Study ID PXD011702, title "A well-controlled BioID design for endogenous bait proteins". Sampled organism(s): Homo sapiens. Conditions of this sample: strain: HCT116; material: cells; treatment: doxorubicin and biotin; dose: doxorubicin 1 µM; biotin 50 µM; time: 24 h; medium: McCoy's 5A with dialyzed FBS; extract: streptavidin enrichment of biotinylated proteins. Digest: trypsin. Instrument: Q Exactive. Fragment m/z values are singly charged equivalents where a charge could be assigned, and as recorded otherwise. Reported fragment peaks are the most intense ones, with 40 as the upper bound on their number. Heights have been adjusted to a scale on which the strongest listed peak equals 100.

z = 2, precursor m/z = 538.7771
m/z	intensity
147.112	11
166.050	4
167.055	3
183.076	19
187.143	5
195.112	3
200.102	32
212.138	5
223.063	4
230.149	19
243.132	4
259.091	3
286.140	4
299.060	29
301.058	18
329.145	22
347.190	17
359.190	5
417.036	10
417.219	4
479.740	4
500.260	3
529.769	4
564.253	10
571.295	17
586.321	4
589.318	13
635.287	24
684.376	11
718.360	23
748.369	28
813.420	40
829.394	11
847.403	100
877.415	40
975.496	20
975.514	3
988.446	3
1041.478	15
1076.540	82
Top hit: TKEELEAEK (confidence 0.99)
Modified residues: none
Calculated mass: 1075.5397 Da
Explained intensity: 46%
Source protein: Nucleoprotein TPR (TPR, P12270)
Protein positions: 116-124
Organism: Homo sapiens
Observed mass: 1075.540 Da
Annotated peaks: y1+ at 147.11, b2-H2O+ at 212.14, b2+ at 230.15, y3+ at 347.19, b3+ at 359.19, y8-NH3++ at 479.74, precursor-H2O++ at 529.77, y5+ at 589.32, y6+ at 718.36, y7-H2O+ at 829.39, y7+ at 847.40, y8+ at 975.50, precursor+ at 1076.54